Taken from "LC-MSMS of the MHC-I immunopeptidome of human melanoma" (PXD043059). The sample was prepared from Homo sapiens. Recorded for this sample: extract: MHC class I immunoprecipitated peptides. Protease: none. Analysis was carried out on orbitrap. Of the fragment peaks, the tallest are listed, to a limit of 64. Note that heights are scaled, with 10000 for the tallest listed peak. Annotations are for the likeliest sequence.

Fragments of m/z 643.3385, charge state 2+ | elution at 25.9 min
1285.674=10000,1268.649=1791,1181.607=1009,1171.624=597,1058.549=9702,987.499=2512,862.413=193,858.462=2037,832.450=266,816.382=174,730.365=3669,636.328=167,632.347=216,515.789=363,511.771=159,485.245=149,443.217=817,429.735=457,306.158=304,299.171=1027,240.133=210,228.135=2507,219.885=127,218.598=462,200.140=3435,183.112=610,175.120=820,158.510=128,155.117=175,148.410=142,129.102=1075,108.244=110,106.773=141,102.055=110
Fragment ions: 175.120 y1 +R, 306.158 y2 +M, 443.217 y3 +H, 730.365 y6 +STV, 858.462 y7 +K, 429.735 y7++, 987.499 y8 +E, 1058.549 y9 +A, 1171.624 y10 +L, 228.135 b2 +NL, 299.171 b3 +A, 485.245 y8-H2O++, 200.140 a2, 1285.674 parent, 102.055 immonium E
Match: NLAEKSTVHMR (confidence 99%)
Chemical formula: C53H92N18O17S
Theoretical neutral mass: 1284.6609 Da
Mass error: +1.2 ppm
Explained intensity: 84%
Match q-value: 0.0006
Protein match: Vacuolar fusion protein CCZ1 homolog (CCZ1, P86791)
Location: 385-395
Taxon: Homo sapiens